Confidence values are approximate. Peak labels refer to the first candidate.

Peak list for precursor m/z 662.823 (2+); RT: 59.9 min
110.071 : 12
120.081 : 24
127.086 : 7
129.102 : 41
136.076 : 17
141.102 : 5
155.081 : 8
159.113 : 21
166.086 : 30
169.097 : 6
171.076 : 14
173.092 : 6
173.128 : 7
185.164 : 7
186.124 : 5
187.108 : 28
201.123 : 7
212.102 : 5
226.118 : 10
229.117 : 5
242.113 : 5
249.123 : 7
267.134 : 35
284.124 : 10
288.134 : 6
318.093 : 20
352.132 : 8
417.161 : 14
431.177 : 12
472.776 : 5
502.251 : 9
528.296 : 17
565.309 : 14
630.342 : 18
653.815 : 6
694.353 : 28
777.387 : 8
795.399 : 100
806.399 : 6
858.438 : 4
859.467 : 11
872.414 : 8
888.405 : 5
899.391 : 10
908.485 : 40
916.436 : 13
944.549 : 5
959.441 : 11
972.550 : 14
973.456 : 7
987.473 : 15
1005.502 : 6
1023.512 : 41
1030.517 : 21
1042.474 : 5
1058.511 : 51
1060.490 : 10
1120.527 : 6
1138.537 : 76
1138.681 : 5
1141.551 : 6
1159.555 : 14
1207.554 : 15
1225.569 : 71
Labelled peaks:
795.399: y7
1138.537: y10
1225.569: y11
1058.511: b10
1023.512: y9
908.485: y8
267.134: y2
166.086: y1
187.108: b2
694.353: y6
120.081: Imm-F
159.113: a2
1030.517: a10
318.093: int. SDD
987.473: b9
1207.554: y11-18
565.309: y5
1159.555: b11
417.161: b4
916.436: b8
431.177: int. SDDL
284.124: b3-18
777.387: y7-18
155.081: int. AT-18
201.123: int. DL-28
249.123: y2-18
1120.527: y10-18
1141.551: b11-18
653.815: parent-18^2
1005.502: y9-18
169.097: b2-18
173.092: int. AT
229.117: int. DL
Putative peptide: VSDDLTERAATF
Confidence: secure, 99%
Runners-up: none close
Molecular formula: C56H89N15O22
Monoisotopic mass: 1323.6307 Da
Explained intensity: 72%
Backbone bonds with an ion: 11 of 11
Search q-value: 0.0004
From protein: Prohibitin 1 (PHB1, P35232)
Residues: 150-161
Species: Homo sapiens
Measured neutral mass: 1323.631 Da
Residues whose order the peaks leave open: none

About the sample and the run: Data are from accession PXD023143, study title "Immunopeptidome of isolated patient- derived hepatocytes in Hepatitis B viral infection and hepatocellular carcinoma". Organism of origin: Homo sapiens. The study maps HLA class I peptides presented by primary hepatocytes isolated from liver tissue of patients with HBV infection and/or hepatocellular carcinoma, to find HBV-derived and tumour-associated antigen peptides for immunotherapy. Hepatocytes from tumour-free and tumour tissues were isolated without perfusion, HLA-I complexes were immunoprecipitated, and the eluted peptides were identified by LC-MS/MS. Sample conditions: extract: HLA-I bound peptides (immunoprecipitation). Proteolytic digestion was not part of the sample preparation. Fragment spectra were generated by HCD and measured on Orbitrap Fusion Lumos.